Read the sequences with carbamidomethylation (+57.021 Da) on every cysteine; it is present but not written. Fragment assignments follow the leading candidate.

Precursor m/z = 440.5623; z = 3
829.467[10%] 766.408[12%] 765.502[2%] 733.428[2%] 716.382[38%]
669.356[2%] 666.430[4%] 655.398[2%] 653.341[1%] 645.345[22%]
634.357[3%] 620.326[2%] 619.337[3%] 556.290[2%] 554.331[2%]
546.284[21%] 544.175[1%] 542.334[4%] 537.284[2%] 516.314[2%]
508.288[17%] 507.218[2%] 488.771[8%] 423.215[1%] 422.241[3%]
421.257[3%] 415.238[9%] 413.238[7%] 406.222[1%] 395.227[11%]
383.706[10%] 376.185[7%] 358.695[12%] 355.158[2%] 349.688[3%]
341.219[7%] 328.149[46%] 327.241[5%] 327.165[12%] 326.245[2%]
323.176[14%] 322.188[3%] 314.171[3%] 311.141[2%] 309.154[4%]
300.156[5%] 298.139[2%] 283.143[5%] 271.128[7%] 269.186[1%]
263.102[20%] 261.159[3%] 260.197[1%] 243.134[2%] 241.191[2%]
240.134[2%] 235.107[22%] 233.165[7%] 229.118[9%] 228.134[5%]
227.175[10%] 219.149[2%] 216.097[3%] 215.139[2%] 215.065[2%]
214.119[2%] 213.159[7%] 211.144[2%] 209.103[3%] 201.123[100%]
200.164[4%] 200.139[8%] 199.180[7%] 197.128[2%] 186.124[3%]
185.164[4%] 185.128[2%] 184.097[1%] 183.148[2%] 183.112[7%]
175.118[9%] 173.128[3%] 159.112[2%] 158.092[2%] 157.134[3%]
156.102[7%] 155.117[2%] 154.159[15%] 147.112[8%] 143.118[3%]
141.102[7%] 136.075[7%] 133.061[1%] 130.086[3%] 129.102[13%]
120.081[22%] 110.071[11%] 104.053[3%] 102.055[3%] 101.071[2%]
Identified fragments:
- 175.118: y1
- 421.257: y3
- 508.288: y4
- 645.345: y5
- 323.176: y5++
- 716.382: y6
- 358.695: y6++
- 829.467: y7
- 415.238: y7++
- 488.771: y8++
- 546.284: y9++
- 229.118: b2
- 158.092: y1-NH3
- 314.171: y5-H2O++
- 349.688: y6-H2O++
- 537.284: y9-H2O++
- 201.123: a2
- 157.134: internal IA-CO
- 185.128: internal IA
- 209.103: internal AH
- 233.165: internal FI-CO
- 235.107: internal SF
- 261.159: internal FI
- 263.102: internal DF
- 322.188: internal IAH
- 376.185: internal IDF
- 110.071: imm(H)
- 120.081: imm(F)
Top hit: DIDFIAHSFVR
Estimated probability: 0.75
Next best: DLDFIAHSFVR, 0.20
Mass alone cannot separate the I and L versions.
Precursor neutral mass: 1318.665 Da

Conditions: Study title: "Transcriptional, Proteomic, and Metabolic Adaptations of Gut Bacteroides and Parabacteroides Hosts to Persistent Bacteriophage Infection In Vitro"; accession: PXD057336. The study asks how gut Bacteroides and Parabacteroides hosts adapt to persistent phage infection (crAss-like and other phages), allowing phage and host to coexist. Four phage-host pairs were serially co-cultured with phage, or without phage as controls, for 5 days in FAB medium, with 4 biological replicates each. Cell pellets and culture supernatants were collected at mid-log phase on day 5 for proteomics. The proteins were cleaved with trypsin. Acquired on Orbitrap Exploris 480 with HCD.